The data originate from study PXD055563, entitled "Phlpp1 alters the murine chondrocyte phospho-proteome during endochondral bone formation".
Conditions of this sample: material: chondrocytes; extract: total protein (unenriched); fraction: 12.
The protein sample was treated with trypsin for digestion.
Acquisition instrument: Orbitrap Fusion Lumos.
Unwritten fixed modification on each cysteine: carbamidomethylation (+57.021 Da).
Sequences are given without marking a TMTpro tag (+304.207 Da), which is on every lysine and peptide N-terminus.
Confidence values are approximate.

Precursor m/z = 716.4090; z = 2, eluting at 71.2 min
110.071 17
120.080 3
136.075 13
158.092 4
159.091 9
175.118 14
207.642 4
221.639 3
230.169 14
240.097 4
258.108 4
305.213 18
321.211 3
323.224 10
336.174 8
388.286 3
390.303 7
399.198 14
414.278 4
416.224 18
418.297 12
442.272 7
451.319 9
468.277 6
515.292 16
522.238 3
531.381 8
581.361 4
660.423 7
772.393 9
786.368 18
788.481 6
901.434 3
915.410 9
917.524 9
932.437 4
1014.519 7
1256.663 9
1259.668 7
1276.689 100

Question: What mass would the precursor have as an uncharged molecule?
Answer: It comes to 1430.803 Da, via (m/z − 1.00728) × 2.

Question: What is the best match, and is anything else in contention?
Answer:
1) LLEQEVPGSR (confidence 99%)

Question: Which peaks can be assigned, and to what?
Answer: y1-NH3+ at 158.09, y1+ at 175.12, whole tag at 305.21, a1+ at 390.30, y4-NH3+ at 399.20, y4+ at 416.22, b1+ at 418.30, y5+ at 515.29, b2+ at 531.38, b3+ at 660.42, y7+ at 772.39, b4+ at 788.48, y8+ at 901.43, b5+ at 917.52, y9+ at 1014.52

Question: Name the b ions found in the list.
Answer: b1, b2, b3, b4 and b5.

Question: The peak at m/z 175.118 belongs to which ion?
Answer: m/z 175.118 is due to y1+, that is, the last residue (R), charge 1+.

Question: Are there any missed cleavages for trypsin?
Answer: Zero.

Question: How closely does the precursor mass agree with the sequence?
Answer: The theoretical value, m/z 716.4100, yields a relative error of -1.4 ppm.